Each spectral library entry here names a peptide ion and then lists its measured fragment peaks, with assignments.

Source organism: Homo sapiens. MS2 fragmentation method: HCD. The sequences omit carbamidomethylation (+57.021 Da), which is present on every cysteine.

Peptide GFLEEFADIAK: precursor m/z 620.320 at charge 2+
120.081 57.6 = immonium F
121.603 2.7
123.081 5.7
129.102 4.4 = y1-H2O
130.087 3.4 = y1-NH3
133.086 8.4
139.075 3.7
147.112 6.8 = y1
169.084 3.6
173.034 3.1
175.119 4.3
177.101 69.0 = a2
200.137 4.0 = y2-H2O
201.123 6.1 = y2-NH3
205.097 50.3 = b2
213.089 5.1
215.139 20.1 = internal LE-CO
218.149 18.9 = y2
226.116 3.7
227.175 4.8
234.169 4.8
243.133 24.0 = internal LE
261.159 4.6 = internal FL
273.158 4.2
318.180 17.9 = b3
331.234 21.3 = y3
334.139 25.2 = internal FAD
361.700 5.0
388.151 7.3
445.172 7.2
446.258 9.3 = y4
446.885 5.8
463.181 5.1 = internal EFAD
517.294 26.2 = y5
518.305 5.4
548.274 5.2
574.215 8.3
576.261 6.6 = b5
632.394 7.6
664.369 49.6 = y6
705.308 10.0
740.408 23.1
793.410 77.5 = y7
905.442 6.3
922.449 100.0 = y8
1035.523 42.7 = y9
Reliability: confident, 99%

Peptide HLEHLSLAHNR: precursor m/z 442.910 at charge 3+
110.072 88.0 = immonium H
120.081 17.0
129.103 77.3
130.087 22.3
136.076 54.9
147.113 29.2
155.082 8.3
157.134 7.6
171.150 48.9
173.129 6.9 = internal LS-CO
175.120 47.2 = y1
185.166 21.5
186.124 9.5
199.145 16.8
201.124 8.8 = internal LS
223.156 25.9 = a2
239.096 26.4
245.133 17.8
249.131 7.6 = y4++
251.151 47.7 = b2
258.145 8.4
259.131 15.4 = b4++
265.119 30.2
272.136 7.8 = y2-NH3
289.162 14.7 = y2
315.673 8.5 = b5++
329.195 27.2
337.199 9.0
349.191 7.4 = y6++
350.184 27.2 = b6-H2O++
359.188 30.0 = b6++
361.199 7.0
362.184 19.0 = b3-H2O
380.194 20.3 = b3
408.188 26.3
426.225 37.6 = y3
437.233 17.3 = precursor-NH3+++
447.232 18.2
453.977 18.0
458.237 15.3
474.265 7.1 = y8++
489.258 36.3 = a4
490.758 6.9
497.259 64.7 = y4
500.263 19.5
507.250 7.5
515.329 7.2
517.253 49.5 = b4
539.285 6.7
544.289 13.8
552.950 7.6
571.319 16.4
580.312 7.3
591.366 41.9
610.346 39.2 = y5
644.370 7.2
670.388 6.9
673.388 36.5
680.353 6.6 = y6-NH3
686.349 100.0
697.375 84.6 = y6
699.368 8.1 = b6-H2O
785.418 26.9
810.463 14.5 = y7
Reliability: confident, 99%

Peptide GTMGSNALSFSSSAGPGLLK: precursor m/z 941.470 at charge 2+
136.076 5.6
147.113 4.2 = y1
169.134 5.1
197.129 5.5
212.105 2.1 = internal GPG
260.198 6.2 = y2
309.158 2.5
330.142 4.6 = internal GSNA
347.139 1.8 = b4
393.253 2.3
408.227 7.5
416.162 4.8 = b5-H2O
434.172 1.8 = b5
461.181 3.9
479.264 2.0
480.266 2.2
507.294 2.4
513.180 7.1
527.356 14.0 = y5
529.248 1.9
531.186 8.2 = b6-NH3
584.214 7.2
584.377 23.4 = y6
601.239 8.6 = b7-H2O
602.222 12.8 = b7-NH3
605.352 2.0
619.255 6.9 = b7
644.342 41.1
645.344 100.0
655.410 7.6 = y7
669.309 2.1
676.424 2.1
687.307 1.8
697.297 8.5
704.423 10.3
714.321 7.5 = b8-H2O
732.340 4.5 = b8
742.450 7.5 = y8
775.456 7.7
814.724 2.0
829.479 14.8 = y9
841.471 2.1
891.429 2.0
912.497 2.1
916.512 33.1 = y10
917.344 2.0
932.988 4.4
948.428 1.8 = b10-H2O
1025.657 2.4
1038.760 2.2
1053.477 1.8 = b11
1063.579 30.3 = y11
1132.609 2.4 = y12-H2O
1133.633 2.2
1150.611 80.4 = y12
1219.673 1.8
1245.703 2.1
1263.698 43.1 = y13
1320.632 1.9
1334.723 11.7 = y14
1335.744 9.6
1448.784 8.6 = y15
1535.808 2.2 = y16
1592.830 2.5 = y17
Reliability: probable, 90%

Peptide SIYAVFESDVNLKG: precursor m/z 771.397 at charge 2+
110.071 7.4
120.081 19.1 = immonium F
129.102 12.0
130.065 7.9
130.086 4.3
136.076 100.0 = immonium Y
143.118 4.8
147.113 6.8
159.092 21.8
166.061 4.3
167.093 3.7
173.128 82.7 = a2
175.119 13.4
187.108 4.8 = y2-NH3
200.139 4.7 = internal NL-CO
201.123 36.1 = b2
204.134 12.9 = y2
207.113 20.7 = internal YA-CO
214.119 3.4 = internal VN
219.149 5.1 = internal VF-CO
223.082 4.9
228.134 4.9 = internal NL
235.107 39.2 = internal YA
247.144 3.1 = internal VF
249.123 3.6 = internal FE-CO
260.088 4.4
260.197 5.3
277.118 10.7 = internal FE
277.155 3.3 = internal IY
304.129 4.2
317.218 8.3 = y3
319.165 7.7
334.176 6.6 = internal YAV
346.176 6.0 = b3-H2O
357.213 3.4
364.186 48.4 = b3
371.120 3.8
374.240 10.4
376.187 6.2 = internal VFE
403.199 3.7
407.229 3.8 = a4
414.235 3.9 = y4-NH3
416.177 4.7 = internal SDVN
417.213 6.4 = b4-H2O
429.089 3.5
431.261 14.9 = y4
435.223 19.5 = b4
473.307 3.4
479.177 5.3 = internal FESD
530.330 7.9 = y5
578.245 4.4
645.357 3.7 = y6
687.320 3.6
732.389 14.9 = y7
776.354 5.8
843.420 3.4 = y8-H2O
850.385 3.9
861.433 13.0 = y8
891.382 5.9
1004.463 6.3
1008.499 28.2 = y9
1032.489 4.2
1107.568 7.3 = y10
1178.607 5.8 = y11
Reliability: confident, 99%